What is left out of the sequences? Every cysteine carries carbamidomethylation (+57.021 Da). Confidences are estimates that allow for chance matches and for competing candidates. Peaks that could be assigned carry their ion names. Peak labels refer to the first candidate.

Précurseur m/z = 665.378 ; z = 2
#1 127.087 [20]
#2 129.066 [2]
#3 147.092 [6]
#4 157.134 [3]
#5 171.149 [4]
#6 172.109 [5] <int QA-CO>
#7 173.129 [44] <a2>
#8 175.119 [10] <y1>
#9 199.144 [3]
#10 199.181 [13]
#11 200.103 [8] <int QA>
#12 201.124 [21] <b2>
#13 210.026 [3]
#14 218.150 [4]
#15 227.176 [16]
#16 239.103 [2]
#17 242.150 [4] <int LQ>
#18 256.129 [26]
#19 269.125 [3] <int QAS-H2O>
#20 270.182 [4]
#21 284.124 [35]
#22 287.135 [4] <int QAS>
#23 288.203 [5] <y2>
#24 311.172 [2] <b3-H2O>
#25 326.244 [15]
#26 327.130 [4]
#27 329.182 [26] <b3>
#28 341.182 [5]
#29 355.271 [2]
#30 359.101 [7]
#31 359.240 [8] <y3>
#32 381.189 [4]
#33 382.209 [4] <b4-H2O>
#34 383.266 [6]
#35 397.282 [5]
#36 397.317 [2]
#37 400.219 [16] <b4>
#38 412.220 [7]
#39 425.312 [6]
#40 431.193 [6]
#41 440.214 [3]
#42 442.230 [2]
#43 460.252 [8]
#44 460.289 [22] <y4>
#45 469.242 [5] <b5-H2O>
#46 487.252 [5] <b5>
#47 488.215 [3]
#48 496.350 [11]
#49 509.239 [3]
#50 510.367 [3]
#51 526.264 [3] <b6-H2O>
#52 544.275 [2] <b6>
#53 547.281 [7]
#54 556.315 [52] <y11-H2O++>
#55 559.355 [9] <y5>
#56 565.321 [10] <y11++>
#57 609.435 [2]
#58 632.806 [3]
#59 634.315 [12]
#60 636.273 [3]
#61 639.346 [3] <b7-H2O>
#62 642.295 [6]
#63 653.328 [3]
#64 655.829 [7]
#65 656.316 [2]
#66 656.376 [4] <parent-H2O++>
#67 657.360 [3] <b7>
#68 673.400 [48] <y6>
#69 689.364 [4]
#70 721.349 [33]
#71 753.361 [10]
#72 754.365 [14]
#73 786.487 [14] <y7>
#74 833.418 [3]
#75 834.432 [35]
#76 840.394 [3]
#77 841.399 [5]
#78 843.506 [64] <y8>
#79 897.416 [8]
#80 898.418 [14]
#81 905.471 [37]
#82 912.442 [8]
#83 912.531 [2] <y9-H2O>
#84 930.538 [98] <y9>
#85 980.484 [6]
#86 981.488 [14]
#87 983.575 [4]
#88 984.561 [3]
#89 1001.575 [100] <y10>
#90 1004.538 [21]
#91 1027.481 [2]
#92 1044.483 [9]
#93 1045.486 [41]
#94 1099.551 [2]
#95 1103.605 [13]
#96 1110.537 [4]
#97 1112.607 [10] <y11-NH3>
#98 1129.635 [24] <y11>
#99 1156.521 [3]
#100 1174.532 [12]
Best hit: SLQASGINVTAIR 99%
PTMs: none
Chemical formula: C56H100N18O19
Monoisotopic mass: 1328.7412 Da
Share of listed intensity explained: 52%
Bonds covered: 11 of 12
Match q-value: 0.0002
Protein: Small ribosomal subunit protein uS11 (rpsK, Q3ZZP8)
Location: 100-112
Organism: Dehalococcoides mccartyi
Neutral mass: 1328.741 Da
Order taken from the database: S1-L2

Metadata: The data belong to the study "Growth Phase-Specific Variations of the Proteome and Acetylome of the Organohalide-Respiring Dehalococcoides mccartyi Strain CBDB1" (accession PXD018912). The sample material stems from Dehalococcoides mccartyi CBDB1. The sample: strain: CBDB1; material: cells; medium: carbonate-buffered synthetic medium with acetate, hydrogen and 1,2,3-trichlorobenzene. Digested with trypsin.